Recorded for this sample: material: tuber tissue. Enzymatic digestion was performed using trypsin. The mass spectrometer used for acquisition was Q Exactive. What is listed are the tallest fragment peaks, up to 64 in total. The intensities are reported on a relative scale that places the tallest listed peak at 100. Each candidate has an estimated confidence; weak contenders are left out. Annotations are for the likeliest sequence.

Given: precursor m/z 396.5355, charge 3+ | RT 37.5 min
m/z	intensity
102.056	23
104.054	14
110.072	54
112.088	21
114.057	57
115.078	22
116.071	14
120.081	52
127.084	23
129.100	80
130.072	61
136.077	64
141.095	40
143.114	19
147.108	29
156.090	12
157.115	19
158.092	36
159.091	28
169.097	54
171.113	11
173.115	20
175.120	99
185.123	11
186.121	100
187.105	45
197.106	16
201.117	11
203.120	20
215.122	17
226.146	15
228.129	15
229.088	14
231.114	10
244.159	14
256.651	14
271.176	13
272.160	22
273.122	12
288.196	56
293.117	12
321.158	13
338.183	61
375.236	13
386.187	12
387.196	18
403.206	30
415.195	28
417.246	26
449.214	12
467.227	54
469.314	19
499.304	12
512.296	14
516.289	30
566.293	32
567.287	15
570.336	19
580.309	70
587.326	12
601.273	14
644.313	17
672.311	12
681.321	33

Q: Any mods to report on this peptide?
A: None.

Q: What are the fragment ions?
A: 175.120 [y1], 403.206 [y3], 516.289 [y4], 587.326 [y5], 415.195 [b3], 601.273 [b4], 672.311 [b5], 158.092 [y1-NH3], 387.196 [a3], 644.313 [a5], 102.056 [imm E], 112.088 [imm R-NH3], 159.091 [imm W]

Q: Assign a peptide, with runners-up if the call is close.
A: REEWALNNR (near certain)